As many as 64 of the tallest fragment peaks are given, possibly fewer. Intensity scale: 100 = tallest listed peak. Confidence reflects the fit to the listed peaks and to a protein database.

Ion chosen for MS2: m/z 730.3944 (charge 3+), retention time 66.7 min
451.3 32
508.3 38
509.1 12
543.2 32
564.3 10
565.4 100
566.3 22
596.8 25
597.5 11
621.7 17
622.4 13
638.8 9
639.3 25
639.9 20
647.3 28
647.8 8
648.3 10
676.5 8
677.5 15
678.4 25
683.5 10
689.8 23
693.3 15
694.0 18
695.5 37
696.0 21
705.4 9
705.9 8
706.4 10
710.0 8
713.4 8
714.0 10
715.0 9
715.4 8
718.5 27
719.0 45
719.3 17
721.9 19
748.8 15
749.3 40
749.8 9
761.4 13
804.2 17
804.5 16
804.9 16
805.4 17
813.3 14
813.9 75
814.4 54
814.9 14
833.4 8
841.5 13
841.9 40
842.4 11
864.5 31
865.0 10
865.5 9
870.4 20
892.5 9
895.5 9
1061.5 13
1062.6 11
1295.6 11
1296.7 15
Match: (tmtpro)-TLEGVQESFNSQGGK(tmtpro) [99%]
PTMs: a TMTpro tag on the N-terminus and a TMTpro tag on K15; Monoisotopic mass: 2188.1621 Da; Explained intensity: 29%; Bonds covered: 8 of 14; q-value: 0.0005; Organism: Streptomyces formicae; Measured neutral mass: 2188.161 Da
Identified fragments:
- y1, 451.3
- y2, 508.3
- y3, 565.4
- y14^2, 892.5
- b5, 804.5
- b7, 1061.5
- b9, 1295.6
- b11^2, 749.3
- b13^2, 841.9
- y4 or y10^2, 693.3
- b4 or b10^2, 705.4
- y2+i, 509.1
- y3+i, 566.3
- b7+i, 1062.6

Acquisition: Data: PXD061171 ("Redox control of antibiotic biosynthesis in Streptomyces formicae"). The sample analysed here came from Streptomyces formicae. Sample details: material: whole-cell biomass; medium: SFM agar; time: 5 days growth. The digestion used trypsin. Fragment spectra were generated by CID and measured on Orbitrap Eclipse. The fragment scans are low resolution (about ±0.5 m/z).